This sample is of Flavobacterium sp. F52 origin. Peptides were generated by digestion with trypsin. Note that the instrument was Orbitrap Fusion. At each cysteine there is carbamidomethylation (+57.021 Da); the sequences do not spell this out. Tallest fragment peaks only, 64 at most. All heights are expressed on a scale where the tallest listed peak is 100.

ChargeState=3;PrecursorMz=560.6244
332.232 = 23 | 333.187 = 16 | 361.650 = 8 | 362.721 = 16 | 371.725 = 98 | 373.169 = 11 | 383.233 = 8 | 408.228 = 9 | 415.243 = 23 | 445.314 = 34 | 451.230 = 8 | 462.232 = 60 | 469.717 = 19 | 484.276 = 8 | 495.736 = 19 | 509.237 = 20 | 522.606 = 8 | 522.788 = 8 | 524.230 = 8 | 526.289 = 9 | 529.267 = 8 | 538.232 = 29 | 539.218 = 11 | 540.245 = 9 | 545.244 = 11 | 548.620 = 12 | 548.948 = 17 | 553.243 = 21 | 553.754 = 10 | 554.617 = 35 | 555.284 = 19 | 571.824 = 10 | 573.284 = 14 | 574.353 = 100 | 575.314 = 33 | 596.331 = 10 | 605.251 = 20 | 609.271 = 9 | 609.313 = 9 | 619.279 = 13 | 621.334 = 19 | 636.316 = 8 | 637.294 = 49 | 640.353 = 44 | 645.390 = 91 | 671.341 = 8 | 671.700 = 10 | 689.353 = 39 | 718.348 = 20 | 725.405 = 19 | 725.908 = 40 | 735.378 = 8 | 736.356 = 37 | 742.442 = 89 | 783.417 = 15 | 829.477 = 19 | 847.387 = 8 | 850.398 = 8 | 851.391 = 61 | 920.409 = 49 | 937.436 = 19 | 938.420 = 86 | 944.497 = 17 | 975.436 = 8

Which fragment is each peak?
[(332.232, "y3+ +GKK"), (445.314, "y4+ +I"), (574.353, "y5+ +E"), (645.390, "y6+ +A"), (742.442, "y7+ +P"), (371.725, "y7++"), (829.477, "y8+ +S"), (415.243, "y8++"), (944.497, "y9+ +D"), (571.824, "y11++ +VV"), (640.353, "y12++ +H"), (725.405, "y14++ +GI"), (538.232, "b5+"), (637.294, "b6+ +V"), (736.356, "b7+ +V"), (851.391, "b8+ +D"), (938.420, "b9+ +S"), (469.717, "b9++"), (553.754, "b11++ +PA"), (362.721, "y7-H2O++"), (619.279, "b6-H2O+"), (718.348, "b7-H2O+"), (920.409, "b9-H2O+"), (509.237, "b10-H2O++"), (545.244, "b11-NH3++"), (609.271, "b12-H2O++"), (554.617, "prec-H2O+++"), (451.230, "HVVD internal")]

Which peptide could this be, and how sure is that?
1) DN[Deamidated]GIHVVDSPAEIGKK [strong, 95%]

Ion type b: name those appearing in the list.
b5, b6, b7, b8, b9 and b11.

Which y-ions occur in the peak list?
y3, y4, y5, y6, y7, y8, y9, y11, y12 and y14.

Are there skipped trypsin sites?
1 in total, after K15.

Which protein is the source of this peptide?
Succinate--CoA ligase [ADP-forming] subunit alpha (sucD, A0A444VYA6, Flavobacterium anhuiense), residues 269 to 284.